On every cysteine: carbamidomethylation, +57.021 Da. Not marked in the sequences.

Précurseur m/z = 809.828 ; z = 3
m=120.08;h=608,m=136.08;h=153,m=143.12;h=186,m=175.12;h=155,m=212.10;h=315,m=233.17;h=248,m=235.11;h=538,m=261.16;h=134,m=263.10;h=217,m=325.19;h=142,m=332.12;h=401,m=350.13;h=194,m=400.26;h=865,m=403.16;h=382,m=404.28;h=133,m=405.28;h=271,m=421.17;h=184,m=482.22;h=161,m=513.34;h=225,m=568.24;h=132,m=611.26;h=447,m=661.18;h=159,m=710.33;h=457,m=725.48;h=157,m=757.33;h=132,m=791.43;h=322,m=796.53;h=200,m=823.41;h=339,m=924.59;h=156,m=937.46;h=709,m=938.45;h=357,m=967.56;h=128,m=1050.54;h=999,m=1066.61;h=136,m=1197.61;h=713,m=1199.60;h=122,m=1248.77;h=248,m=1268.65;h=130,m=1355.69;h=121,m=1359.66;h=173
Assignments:
400.26 y3
513.34 y4
725.48 y6
796.53 y7
924.59 y8
1248.77 y11
967.56 b11
1066.61 b12
Best match: LLGGVTIAQGGVLPNIQAVLLPKK[Formyl]
Confidence: outside chance
Could also be: LLGGVTIAQGGVLPNIQAVLLPK[Formyl]K, outside chance
These differ only in where the modification sits.
Observed mass: 2426.462 Da

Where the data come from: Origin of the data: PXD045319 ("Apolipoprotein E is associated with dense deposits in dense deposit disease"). This sample is of Homo sapiens origin. The protease here was trypsin.